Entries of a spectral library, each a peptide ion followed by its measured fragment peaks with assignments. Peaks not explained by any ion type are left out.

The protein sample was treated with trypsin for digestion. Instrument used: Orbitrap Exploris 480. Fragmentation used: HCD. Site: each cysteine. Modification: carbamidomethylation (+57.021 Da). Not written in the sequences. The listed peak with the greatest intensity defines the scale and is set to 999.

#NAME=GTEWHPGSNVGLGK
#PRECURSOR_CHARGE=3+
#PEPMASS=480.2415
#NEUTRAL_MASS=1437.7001
mass	relative abundance	assignment
102.055	224	immonium E
110.071	383	immonium H
129.102	200	y1-H2O+
130.086	72	y1-NH3+
131.081	576	a2+
141.066	214	b2-H2O+
147.113	140	y1+
159.076	369	b2+
159.092	55	immonium W
186.123	84	y2-H2O+
204.134	305	y2+
235.120	44	int(HP)
270.108	63	b3-H2O+
296.149	47	int(WH-CO)
324.145	304	int(WH)
374.239	316	y4+
414.733	157	y9++
435.176	104	int(EWH-H2O)
453.187	295	int(EWH)
473.306	44	y5+
474.248	47	y10-H2O++
483.260	116	y10++
576.298	69	y11++
593.245	46	b5-H2O+
631.816	143	y12-H2O++
640.821	123	y12++
641.322	124	y12++ M+1
674.384	52	y7+
731.402	144	y8+
828.456	999	y9+
965.521	48	y10+
//
Match confidence: 0.99

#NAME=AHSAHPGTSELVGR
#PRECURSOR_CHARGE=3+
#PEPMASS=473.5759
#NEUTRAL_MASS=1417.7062
mass	relative abundance	assignment
110.071	786	immonium H
127.087	67	int(PG-CO)
155.081	238	int(PG)
158.092	48	y1-NH3+
175.119	84	y1+
181.108	401	a2+
189.087	39	int(TS)
209.103	999	b2+
215.114	58	y2-NH3+
225.099	55	int(HS)
232.140	161	y2+
235.119	45	int(HP)
238.119	51	int(PGT-H2O)
252.619	58	b5++
256.129	86	int(PGT)
268.140	55	a3+
278.125	236	b3-H2O+
296.135	631	b3+
329.657	113	b7++
331.209	236	y3+
349.161	160	b4-H2O+
367.172	222	b4+
371.176	35	b8-H2O++
372.206	40	y7-H2O++
433.193	192	int(HSAH)
444.292	313	y4+
449.243	189	y9-H2O++
458.248	532	y9++
476.236	394	a5+
486.220	94	b5-H2O+
504.231	555	b5+
526.776	59	y10++
573.335	236	y5+
585.289	44	b12-H2O++
605.811	237	y12++
660.367	472	y6+
674.344	42	y13++
743.406	45	y7-H2O+
761.413	479	y7+
800.428	72	y8-H2O+
818.437	599	y8+
897.483	85	y9-H2O+
915.487	861	y9+
975.432	36	b10+
//
Match confidence: 0.99